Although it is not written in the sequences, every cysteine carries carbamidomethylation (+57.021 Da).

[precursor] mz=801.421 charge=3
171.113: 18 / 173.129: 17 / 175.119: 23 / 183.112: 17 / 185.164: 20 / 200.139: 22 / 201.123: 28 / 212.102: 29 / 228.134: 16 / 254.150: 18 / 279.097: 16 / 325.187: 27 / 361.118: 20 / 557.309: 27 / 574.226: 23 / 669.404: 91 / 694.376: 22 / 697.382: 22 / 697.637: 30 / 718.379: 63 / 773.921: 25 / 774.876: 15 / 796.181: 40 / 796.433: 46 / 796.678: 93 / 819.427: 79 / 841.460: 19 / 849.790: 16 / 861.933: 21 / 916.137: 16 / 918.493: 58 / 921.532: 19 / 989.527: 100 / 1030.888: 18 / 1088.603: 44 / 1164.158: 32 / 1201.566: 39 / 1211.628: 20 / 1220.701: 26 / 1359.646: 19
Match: LLCGLGAGVCEAIVAVTPMETIK
Estimated confidence: fairly confident, 90%
Theoretical neutral mass: 2401.2419 Da; Cleavages seen: 8 of 22; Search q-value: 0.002; From protein: Citrate transport protein (sea, Q7KSQ0); Protein positions: 133-155; Stretches of unproven order: L1-L5, G6-V9, C10-A12, P18-K23
Fragment matches: 228.13 is GLG internal | 361.12 is CEA internal | 557.31 is b_5+ | 718.38 is y_6+ | 819.43 is y_7+ | 841.46 is b_9+ | 918.49 is y_8+ | 989.53 is y_9+ | 1088.60 is y_10+ | 1201.57 is b_12+

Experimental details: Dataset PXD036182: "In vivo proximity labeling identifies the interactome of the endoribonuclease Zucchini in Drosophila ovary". Derived from Drosophila melanogaster. Ovaries lysed in SDS, acetone precipitated, urea denatured, reduced, alkylated, trypsin digested; biotinylated peptides enriched on streptavidin beads and eluted with acetonitrile/TFA; label-free LC-MS/MS on Orbitrap Eclipse. Sample details: material: ovary; extract: streptavidin-enriched biotinylated peptides. The enzyme used for digestion was trypsin. How were the spectra acquired? On Orbitrap Eclipse, using HCD.